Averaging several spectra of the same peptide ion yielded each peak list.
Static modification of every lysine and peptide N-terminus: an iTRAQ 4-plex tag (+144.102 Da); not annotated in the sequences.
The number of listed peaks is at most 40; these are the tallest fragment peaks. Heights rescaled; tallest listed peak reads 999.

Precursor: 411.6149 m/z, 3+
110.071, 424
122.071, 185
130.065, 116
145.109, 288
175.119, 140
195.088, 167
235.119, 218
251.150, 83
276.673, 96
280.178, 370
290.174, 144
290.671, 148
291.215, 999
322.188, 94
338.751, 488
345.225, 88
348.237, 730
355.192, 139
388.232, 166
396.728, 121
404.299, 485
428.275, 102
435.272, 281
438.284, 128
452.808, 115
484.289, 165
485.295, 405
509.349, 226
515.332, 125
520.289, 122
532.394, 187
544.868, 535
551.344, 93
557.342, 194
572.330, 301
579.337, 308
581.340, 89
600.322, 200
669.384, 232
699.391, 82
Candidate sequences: {"ALIDKLK": "secure, 99%"}
Modified residues: only the fixed ones
Elemental formula: C49[13C]9H105N12[15N]3O13
Calculated monoisotopic mass: 1231.8229 Da
Share of listed intensity explained: 29%
Cleavages seen: 5 of 6
Residues whose order the peaks leave open: I3-D4
Annotated peaks:
mz,ion
291.215,y1+
404.299,y2+
338.751,y3++
452.808,y5++
509.349,y6++
557.342,b4+
145.109,tag ion

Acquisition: The sample material stems from Plasmodium falciparum. Fragmentation method: HCD.